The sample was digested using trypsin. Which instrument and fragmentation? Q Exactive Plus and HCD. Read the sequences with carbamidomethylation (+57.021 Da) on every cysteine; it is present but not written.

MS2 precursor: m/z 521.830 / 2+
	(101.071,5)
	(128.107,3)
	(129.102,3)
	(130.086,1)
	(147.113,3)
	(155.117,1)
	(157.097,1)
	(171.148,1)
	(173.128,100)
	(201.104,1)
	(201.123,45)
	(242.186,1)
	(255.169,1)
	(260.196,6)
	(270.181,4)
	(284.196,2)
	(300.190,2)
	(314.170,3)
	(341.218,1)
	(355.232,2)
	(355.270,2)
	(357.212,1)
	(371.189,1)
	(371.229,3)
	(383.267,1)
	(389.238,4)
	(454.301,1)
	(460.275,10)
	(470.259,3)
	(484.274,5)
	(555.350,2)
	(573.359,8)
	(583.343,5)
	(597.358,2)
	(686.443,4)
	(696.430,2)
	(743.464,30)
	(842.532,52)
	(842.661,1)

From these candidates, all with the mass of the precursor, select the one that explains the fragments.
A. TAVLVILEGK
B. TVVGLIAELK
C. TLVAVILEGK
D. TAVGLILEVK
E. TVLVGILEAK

Best fit: B

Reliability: confident, 99%
Peaks accounted for: a2 = 173.13 | y8 = 842.53 | b2 = 201.12 | y7 = 743.46 | y4 = 460.28 | y5 = 573.36 | y2 = 260.20 | y3 = 389.24 | internal-VGL = 270.18 | y6 = 686.44 | y1-H2O = 129.10 | y1 = 147.11 | y3-H2O = 371.23 | internal-IAE = 314.17 | b3 = 300.19 | internal-GLIA = 355.23 | internal-GLI = 284.20 | y5-H2O = 555.35 | b4 = 357.21 | internal-VG = 157.10 | y1-NH3 = 130.09 | internal-VGLI = 383.27 | y2-H2O = 242.19